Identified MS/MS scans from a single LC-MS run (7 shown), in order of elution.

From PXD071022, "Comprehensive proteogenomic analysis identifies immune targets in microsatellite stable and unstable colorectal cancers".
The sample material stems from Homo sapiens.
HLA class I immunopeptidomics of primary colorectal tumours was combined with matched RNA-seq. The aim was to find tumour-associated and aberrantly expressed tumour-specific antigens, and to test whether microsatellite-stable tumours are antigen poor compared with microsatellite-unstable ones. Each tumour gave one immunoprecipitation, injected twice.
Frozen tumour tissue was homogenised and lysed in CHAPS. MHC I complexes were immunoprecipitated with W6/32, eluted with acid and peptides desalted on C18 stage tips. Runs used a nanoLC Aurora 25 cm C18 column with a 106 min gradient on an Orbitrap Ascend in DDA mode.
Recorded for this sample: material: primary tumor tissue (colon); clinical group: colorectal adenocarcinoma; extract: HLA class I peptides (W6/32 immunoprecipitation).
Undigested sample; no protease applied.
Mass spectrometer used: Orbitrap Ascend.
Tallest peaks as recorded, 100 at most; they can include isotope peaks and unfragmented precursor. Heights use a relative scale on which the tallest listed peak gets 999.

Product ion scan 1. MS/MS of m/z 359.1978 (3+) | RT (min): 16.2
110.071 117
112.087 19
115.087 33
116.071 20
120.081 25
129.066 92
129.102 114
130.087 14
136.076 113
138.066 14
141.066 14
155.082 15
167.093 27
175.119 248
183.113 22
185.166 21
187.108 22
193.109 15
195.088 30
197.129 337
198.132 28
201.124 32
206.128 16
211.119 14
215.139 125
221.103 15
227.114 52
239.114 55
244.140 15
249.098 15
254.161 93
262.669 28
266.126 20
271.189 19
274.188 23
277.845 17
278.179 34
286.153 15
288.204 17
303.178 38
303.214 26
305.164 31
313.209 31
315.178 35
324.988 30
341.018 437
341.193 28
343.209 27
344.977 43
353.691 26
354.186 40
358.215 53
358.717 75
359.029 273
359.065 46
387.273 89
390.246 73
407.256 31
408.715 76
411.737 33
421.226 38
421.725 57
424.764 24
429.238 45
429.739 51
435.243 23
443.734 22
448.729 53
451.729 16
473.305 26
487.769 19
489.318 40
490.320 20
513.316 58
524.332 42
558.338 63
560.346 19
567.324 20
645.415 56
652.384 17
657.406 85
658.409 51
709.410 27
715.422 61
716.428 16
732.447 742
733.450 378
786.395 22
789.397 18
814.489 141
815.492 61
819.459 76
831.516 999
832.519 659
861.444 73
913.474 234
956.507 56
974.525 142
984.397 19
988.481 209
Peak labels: 110.071 imm(H) | 112.087 imm(R-NH3) | 211.119 a(2) | 221.103 b(2)-H2O | 239.114 b(2) | 262.669 y(4) 2+ | 288.204 y(2) | 387.273 y(3) | 487.769 y(8) 2+ | 524.332 y(4) | 652.384 y(5) | 709.410 y(6) | 974.525 y(8)
Rank 1: THQGQHVRI (prob. 0.90)
PTMs: none; Mass error: +3.1 ppm; Cleavages seen: 7 of 8; Protein: Bone morphogenetic protein 4 (BMP4, P12644)

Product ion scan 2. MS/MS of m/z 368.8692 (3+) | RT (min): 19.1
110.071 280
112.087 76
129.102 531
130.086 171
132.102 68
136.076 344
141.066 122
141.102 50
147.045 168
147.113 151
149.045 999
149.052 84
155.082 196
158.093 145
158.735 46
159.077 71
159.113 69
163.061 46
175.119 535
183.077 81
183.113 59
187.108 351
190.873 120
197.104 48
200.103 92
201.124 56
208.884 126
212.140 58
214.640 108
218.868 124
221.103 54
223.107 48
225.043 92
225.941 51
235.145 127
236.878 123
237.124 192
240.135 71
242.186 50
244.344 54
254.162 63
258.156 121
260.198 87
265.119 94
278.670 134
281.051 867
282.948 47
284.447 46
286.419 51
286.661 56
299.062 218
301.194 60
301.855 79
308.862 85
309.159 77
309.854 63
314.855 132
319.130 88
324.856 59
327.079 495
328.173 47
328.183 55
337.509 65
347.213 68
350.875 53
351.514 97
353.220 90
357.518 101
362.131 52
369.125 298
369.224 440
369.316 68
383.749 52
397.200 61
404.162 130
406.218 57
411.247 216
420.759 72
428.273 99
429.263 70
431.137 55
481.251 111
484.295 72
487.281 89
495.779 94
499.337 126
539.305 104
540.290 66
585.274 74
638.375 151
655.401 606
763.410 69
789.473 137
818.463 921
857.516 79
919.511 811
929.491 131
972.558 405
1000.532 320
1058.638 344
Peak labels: 112.087 imm(R-NH3) | 136.076 imm(Y) | 158.093 a(2) | 175.119 y(1) | 214.640 y(3) 2+ | 278.670 y(4) 2+ | 411.247 y(3)-NH3 | 428.273 y(3) | 495.779 y(8) 2+ | 539.305 y(4)-NH3 | 638.375 y(5)-NH3 | 655.401 y(5) | 818.463 y(6) | 919.511 y(7)
Rank 1: NATYVQPRR (prob. 0.99)
PTMs: none; Mass error: +2.0 ppm; Cleavages seen: 7 of 8; Protein: Cleavage and polyadenylation specificity factor subunit 2 (CPSF2, Q9P2I0)

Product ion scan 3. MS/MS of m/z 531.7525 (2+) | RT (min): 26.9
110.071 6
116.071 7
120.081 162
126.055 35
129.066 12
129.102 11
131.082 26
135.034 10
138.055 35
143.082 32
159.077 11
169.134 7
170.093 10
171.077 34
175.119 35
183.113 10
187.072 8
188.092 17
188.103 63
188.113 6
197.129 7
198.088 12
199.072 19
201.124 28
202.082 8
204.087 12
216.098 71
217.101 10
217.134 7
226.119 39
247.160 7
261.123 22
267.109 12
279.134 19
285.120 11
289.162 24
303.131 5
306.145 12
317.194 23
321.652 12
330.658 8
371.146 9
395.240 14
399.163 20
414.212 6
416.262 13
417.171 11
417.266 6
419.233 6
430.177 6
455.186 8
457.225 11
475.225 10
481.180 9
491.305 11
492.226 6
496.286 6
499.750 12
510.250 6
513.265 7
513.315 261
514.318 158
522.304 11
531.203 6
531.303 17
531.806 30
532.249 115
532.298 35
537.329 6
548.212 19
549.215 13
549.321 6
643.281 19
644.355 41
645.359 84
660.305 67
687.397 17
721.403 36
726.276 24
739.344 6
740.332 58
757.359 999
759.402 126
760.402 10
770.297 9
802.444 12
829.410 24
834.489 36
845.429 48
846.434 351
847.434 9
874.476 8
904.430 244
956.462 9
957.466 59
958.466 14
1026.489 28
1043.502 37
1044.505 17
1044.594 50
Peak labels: 120.081 imm(F) | 131.082 a(2) | 159.077 b(2) | 175.119 y(1) | 187.072 int(GE) | 226.119 int(PQ) | 289.162 y(2) | 306.145 b(3) | 321.652 y(6)-H2O 2+ | 330.658 y(6) 2+ | 475.225 y(4) | 643.281 y(6)-NH3 | 660.305 y(6) | 739.344 y(7)-H2O | 740.332 y(7)-NH3 | 757.359 y(7) | 904.430 y(8)
Rank 1: SAFPQGGENR (prob. 0.99)
PTMs: none; Mass error: +1.3 ppm; Cleavages seen: 6 of 9; Protein: Zinc finger protein with KRAB and SCAN domains 1 (ZKSCAN1, P17029)
Another precursor seems to contribute: NTSNMPVAAR, 2+, precursor 530.76. Ions: 216.098 b(2) | 303.131 b(3) | 317.194 y(3) | 416.262 y(4) | 417.171 b(4) | 513.315 y(5) | 548.212 b(5) | 644.355 y(6) | 845.429 y(8)

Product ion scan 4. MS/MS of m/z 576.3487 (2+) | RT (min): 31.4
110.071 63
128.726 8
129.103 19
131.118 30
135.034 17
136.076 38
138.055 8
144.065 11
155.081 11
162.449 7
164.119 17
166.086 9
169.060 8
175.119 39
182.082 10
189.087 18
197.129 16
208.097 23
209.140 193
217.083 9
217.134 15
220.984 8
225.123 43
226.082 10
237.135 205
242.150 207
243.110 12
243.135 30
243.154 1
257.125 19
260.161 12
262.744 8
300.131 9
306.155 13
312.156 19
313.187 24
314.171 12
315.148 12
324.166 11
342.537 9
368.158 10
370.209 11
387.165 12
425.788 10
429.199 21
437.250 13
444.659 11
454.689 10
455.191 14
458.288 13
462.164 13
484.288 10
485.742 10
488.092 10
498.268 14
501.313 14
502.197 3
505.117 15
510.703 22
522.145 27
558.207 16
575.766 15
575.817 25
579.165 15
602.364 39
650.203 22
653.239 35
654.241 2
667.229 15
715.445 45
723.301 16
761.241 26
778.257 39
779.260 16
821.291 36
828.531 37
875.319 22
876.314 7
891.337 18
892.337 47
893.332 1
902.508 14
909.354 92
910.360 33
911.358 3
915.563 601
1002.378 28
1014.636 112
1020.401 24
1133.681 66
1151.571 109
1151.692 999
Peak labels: 110.071 imm(H) | 175.119 y(1) | 209.140 a(2) | 237.135 b(2) | 306.155 b(3)-H2O | 324.166 b(3) | 437.250 b(4) | 458.288 y(8) 2+ | 484.288 y(4)-NH3 | 501.313 y(4) | 602.364 y(5) | 715.445 y(6) | 828.531 y(7) | 915.563 y(8) | 1014.636 y(9) | 1151.692 prec
Rank 1: HVSLITPTKR (prob. 0.99)
PTMs: none; Mass error: +0.5 ppm; Cleavages seen: 7 of 9; Protein: AN1-type zinc finger protein 3 (ZFAND3, Q9H8U3)

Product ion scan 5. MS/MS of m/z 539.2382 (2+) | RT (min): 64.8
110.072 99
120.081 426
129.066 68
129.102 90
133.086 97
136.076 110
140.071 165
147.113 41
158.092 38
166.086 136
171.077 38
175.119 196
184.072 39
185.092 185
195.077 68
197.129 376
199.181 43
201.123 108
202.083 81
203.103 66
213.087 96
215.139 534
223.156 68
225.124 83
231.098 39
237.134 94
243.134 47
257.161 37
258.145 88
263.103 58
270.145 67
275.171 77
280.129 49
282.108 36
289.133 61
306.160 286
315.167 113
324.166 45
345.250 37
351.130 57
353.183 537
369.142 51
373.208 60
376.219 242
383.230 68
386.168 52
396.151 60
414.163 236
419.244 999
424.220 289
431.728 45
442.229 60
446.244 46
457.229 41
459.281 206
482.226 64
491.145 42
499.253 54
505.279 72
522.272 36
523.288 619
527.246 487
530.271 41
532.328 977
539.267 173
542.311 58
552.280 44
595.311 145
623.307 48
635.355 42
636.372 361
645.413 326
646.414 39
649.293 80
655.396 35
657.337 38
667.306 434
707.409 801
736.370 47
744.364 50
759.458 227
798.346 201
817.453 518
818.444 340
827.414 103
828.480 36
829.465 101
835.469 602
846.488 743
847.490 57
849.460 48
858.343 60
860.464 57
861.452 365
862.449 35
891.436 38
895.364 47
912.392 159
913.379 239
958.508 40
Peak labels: 110.072 imm(H) | 120.081 imm(F) | 166.086 y(1) | 237.134 b(2) | 263.103 y(2)-NH3 | 280.129 y(2) | 306.160 b(3)-H2O | 324.166 b(3) | 552.280 b(5) | 649.293 b(6)-H2O | 667.306 b(6) | 798.346 b(7) | 895.364 b(8)-NH3 | 912.392 b(8)
Rank 1: VHSVEDMNF (prob. 0.90)
PTMs: none; Mass error: +2.0 ppm; Cleavages seen: 6 of 8
Another precursor seems to contribute: ETSNLIIMR, 2+, precursor 538.79. Ions: 175.119 y(1) | 231.098 b(2) | 419.244 y(3) | 532.328 y(4) | 645.413 y(5) | 759.458 y(6) | 846.488 y(7)

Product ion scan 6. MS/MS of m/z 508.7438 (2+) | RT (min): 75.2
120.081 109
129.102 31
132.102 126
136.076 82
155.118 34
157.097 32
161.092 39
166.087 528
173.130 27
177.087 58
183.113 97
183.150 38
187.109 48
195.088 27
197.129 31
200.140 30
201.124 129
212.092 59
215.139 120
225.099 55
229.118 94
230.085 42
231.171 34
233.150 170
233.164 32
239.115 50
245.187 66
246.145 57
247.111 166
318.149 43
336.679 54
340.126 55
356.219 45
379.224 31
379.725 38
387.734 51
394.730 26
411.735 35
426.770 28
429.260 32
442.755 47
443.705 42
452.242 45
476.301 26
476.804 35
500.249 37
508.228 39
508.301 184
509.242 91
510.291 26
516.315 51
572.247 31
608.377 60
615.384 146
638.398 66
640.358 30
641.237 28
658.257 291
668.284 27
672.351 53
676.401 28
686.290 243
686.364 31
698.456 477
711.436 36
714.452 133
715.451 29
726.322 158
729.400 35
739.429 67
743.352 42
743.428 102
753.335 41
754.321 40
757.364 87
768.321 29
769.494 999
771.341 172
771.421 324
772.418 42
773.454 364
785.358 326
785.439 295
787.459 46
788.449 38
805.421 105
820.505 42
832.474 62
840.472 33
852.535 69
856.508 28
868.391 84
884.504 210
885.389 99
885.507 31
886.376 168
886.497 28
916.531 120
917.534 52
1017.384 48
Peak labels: 120.081 imm(F) | 132.102 y(1) | 225.099 b(2) | 229.118 y(2)-NH3 | 246.145 y(2) | 340.126 b(3) | 641.237 b(6)-NH3 | 658.257 b(6) | 743.352 a(7) | 753.335 b(7)-H2O | 754.321 b(7)-NH3 | 771.341 b(7) | 885.389 b(8)
Rank 1: SHDFNGLNL (prob. 0.90)
PTMs: none; Mass error: +0.7 ppm; Cleavages seen: 5 of 8; Protein: Regulator of nonsense transcripts 2 (UPF2, Q9HAU5)

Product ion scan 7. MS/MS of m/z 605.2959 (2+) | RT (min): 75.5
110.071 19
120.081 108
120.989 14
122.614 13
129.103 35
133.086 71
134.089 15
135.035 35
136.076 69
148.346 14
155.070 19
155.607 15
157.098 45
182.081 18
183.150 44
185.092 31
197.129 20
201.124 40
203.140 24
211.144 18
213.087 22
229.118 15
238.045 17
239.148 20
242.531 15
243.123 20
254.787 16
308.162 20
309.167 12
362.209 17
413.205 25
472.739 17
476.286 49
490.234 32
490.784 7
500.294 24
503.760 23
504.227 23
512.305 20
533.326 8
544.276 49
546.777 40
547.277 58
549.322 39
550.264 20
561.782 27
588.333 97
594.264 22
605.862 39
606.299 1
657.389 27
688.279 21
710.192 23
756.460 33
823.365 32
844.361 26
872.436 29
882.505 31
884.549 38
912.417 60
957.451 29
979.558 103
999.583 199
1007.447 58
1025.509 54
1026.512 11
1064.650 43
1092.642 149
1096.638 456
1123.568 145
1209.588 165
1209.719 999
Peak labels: 120.081 imm(F) | 157.098 a(2) | 185.092 b(2) | 203.140 y(2) | 413.205 b(4) | 504.227 b(9) 2+ | 561.782 y(10) 2+ | 912.417 y(8) | 1007.447 b(9) | 1025.509 y(9) | 1026.512 y(9) 13C | 1209.588 prec
Rank 1: SPLDM(ox)KDGFLA (prob. 0.90)
PTMs: oxidation on M5; Mass error: +2.1 ppm; Cleavages seen: 5 of 10; Protein: Trafficking protein particle complex subunit 1 (TRAPPC1, Q9Y5R8)